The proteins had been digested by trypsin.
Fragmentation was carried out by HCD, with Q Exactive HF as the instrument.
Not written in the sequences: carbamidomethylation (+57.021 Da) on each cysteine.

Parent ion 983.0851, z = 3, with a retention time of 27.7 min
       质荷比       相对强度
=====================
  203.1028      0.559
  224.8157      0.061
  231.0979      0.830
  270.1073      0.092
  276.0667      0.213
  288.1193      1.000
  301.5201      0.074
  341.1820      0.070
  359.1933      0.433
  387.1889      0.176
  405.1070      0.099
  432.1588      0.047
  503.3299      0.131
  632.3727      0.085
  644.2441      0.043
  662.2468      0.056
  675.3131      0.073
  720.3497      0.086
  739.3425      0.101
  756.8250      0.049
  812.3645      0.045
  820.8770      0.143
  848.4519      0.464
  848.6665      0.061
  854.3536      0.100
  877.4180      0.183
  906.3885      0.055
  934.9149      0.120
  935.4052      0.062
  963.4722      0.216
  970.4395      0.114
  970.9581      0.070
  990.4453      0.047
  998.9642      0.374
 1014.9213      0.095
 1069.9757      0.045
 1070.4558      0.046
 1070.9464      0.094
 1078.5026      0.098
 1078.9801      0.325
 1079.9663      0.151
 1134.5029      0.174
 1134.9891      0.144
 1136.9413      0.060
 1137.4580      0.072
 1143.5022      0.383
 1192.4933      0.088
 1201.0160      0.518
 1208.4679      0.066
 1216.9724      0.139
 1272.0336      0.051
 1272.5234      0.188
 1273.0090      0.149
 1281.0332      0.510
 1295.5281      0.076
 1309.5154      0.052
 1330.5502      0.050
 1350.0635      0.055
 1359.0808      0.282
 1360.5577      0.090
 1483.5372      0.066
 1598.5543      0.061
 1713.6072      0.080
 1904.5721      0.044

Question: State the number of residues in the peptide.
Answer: Length: 25 residues.

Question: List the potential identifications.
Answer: TEGVCDECGGELYQRDDDSEETVRK - 99%

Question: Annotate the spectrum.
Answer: 203.1028 a2 | 231.0979 b2 | 270.1073 b3-18 | 276.0667 internal-CD | 288.1193 b3 | 359.1933 a4 | 387.1889 b4 | 405.1070 internal-CDE | 503.3299 y4 | 632.3727 y5 | 644.2441 b6-18 | 662.2468 b6 | 675.3131 y11^2 | 739.3425 y12^2 | 812.3645 y13-17^2 | 820.8770 y13^2 | 848.4519 y7 | 877.4180 y14^2 | 906.3885 y23^3 | 963.4722 y8 | 990.4453 y17-17^2 | 998.9642 y17^2 | 1069.9757 y18-18^2 | 1070.4558 y18-17^2 | 1078.5026 y9 | 1078.9801 y18^2 | 1134.5029 y19-18^2 | 1134.9891 y19-17^2 | 1143.5022 y19^2 | 1192.4933 y20-17^2 | 1201.0160 y20^2 | 1272.0336 y21-18^2 | 1272.5234 y21-17^2 | 1281.0332 y21^2 | 1330.5502 y22^2 | 1350.0635 y23-18^2 | 1359.0808 y23^2